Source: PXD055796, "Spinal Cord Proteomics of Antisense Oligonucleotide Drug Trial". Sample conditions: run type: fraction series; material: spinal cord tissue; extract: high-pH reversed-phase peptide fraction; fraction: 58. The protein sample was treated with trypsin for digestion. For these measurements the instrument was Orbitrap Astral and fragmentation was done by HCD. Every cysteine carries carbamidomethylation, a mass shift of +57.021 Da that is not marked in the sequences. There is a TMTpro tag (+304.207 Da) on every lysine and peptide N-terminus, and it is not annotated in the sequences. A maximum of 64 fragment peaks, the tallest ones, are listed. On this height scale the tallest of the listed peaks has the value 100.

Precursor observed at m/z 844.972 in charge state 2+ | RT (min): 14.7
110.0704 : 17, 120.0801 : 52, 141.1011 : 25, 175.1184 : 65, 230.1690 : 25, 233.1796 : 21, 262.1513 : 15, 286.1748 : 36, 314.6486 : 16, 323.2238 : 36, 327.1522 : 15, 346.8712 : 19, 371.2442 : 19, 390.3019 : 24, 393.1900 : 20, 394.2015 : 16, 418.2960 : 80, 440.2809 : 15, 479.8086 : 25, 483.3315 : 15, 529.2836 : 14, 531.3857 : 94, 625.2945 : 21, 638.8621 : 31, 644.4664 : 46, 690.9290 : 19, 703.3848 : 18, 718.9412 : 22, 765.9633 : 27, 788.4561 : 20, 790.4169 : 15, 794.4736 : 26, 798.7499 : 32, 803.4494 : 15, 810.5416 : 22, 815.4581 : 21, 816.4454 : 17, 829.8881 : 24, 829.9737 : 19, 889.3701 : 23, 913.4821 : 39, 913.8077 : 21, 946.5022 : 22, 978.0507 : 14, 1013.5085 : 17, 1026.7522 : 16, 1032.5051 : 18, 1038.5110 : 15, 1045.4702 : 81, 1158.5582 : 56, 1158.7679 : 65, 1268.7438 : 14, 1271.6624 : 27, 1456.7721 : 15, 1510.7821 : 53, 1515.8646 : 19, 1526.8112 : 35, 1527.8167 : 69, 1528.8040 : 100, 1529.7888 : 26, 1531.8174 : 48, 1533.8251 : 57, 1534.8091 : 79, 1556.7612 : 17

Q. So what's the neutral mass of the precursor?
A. From (m/z − 1.00728) × 2 we get 1687.929 Da.

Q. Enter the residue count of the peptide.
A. 12 residues.

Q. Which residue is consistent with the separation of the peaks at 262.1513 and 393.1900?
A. The residue matching the gap of 131.0387 is methionine (M), residue mass 131.0405.

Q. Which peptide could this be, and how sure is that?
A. {"ILLPSFSSFMSR": "secure"}

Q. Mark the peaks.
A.
  531.3857 b2
  1045.4702 y9
  418.2960 b1
  175.1184 y1
  1158.5582 y10
  120.0801 Imm-F
  644.4664 b3
  1271.6624 y11
  390.3019 a1
  810.5416 b5-H2O
  393.1900 y3
  262.1513 y2